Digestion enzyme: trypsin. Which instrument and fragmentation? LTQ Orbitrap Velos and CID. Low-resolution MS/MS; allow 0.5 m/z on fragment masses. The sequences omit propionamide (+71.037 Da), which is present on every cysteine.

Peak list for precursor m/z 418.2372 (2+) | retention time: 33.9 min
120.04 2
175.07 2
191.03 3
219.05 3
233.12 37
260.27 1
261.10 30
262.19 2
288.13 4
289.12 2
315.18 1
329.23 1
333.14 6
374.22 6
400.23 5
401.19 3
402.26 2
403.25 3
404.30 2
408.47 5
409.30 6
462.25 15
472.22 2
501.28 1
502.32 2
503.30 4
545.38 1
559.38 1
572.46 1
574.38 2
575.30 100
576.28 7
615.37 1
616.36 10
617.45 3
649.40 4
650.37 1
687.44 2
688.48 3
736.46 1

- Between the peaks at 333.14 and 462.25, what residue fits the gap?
  The peaks are 129.11 apart, matching glutamate (E) with residue mass 129.04.

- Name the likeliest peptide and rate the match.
  1) FILEASR, probability 99%

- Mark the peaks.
  y1 (175.07), a2 (233.12), b2 (261.10), y2 (262.19), y5^2 (288.13), y3 (333.14), b3 (374.22), precursor-H2O^2 (409.30), y4 (462.25), b4 (503.30), y5 (575.30), y5 iso1 (576.28), y6 (688.48)

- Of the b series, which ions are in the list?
  b2, b3 and b4.

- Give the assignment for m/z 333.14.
  m/z: 333.14 | Ion: y3 | Description: the last 3 residues (ASR), charge 1+